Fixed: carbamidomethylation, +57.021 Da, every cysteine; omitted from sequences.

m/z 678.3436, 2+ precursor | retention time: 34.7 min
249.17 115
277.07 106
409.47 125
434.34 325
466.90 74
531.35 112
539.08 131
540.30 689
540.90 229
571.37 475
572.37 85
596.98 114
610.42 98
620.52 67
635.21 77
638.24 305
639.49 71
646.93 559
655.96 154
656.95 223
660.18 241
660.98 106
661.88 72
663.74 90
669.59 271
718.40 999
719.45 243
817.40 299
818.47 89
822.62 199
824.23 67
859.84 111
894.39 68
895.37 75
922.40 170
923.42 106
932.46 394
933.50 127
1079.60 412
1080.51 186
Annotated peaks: 434.34 y4+; 571.37 y5+; 718.40 y6+; 817.40 y7+; 409.47 y7++; 932.46 y8+; 466.90 y8++; 1079.60 y9+; 540.30 y9++; 596.98 y10++; 277.07 b2+; 539.08 b4+; 638.24 b5+; 922.40 b7+; 531.35 y9-H2O++; 620.52 b5-H2O+; 249.17 a2+; 894.39 a7+; 669.59 prec-H2O++; 572.37 y5+ isotope; 719.45 y6+ isotope; 818.47 y7+ isotope; 923.42 b7+ isotope; 933.50 y8+ isotope; 1080.51 y9+ isotope
Peptide call: YLFDVFHSTAR
Estimated confidence: near certain
Modified residues: none
Error: +4.2 ppm
Backbone bonds with an ion: 7 of 10
Species: Trypanosoma brucei
Precursor neutral mass: 1354.673 Da
Order taken from the database: S8-R11

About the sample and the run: Species sampled: Trypanosoma brucei. Cell lysate passed over TbUMSBP2 affinity column; high-salt eluates separated by SDS-PAGE, bands excised and trypsin-digested; peptides analysed by LC-MS/MS on LTQ Orbitrap. Sample conditions: material: cell lysate; treatment: affinity pull-down with TbUMSBP2 bait; extract: high-salt eluate, SDS-PAGE gel band, tryptic digest. Proteins were proteolysed with trypsin. The fragmentation method was CID, and the measurements were made on LTQ Orbitrap. Fragment masses are of low resolution, good to about 0.5 m/z.